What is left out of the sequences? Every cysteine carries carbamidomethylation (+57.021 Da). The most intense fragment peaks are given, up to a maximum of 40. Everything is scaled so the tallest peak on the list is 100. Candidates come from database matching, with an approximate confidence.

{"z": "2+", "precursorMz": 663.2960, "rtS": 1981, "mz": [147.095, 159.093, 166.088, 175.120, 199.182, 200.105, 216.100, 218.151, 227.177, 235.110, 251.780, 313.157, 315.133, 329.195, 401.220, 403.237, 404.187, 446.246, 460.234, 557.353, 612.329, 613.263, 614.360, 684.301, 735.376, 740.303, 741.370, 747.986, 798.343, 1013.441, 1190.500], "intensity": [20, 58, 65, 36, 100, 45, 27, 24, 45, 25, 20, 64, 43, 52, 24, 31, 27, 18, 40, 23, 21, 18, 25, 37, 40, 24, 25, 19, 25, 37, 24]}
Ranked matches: {"AQDPNSANSQFF": "almost certain, 99%"}
Modifications: none; Calculated mass: 1324.5684 Da; Cleavages seen: 7 of 11; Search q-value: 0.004; Source protein: Peptidyl-prolyl cis-trans isomerase (SAMN05444581_11855, A0A1I4C5X4); Position in protein: 93-104; Precursor neutral mass: 1324.577 Da
Matched peaks: y1 (166.088), y2 (313.157), b2 (200.105), b3 (315.133), b6 (613.263), b7 (684.301), b8 (798.343), b10 (1013.441)

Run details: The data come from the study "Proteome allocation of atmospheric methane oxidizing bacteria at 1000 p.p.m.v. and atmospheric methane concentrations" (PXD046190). The study covers Methylocystis rosea SV97 and Methylocapsa palsarum. Sample details: strain: MG08; material: cells from filter culture. The enzyme used for digestion was trypsin. The fragmentation method was HCD, and the measurements were made on Orbitrap Exploris 480.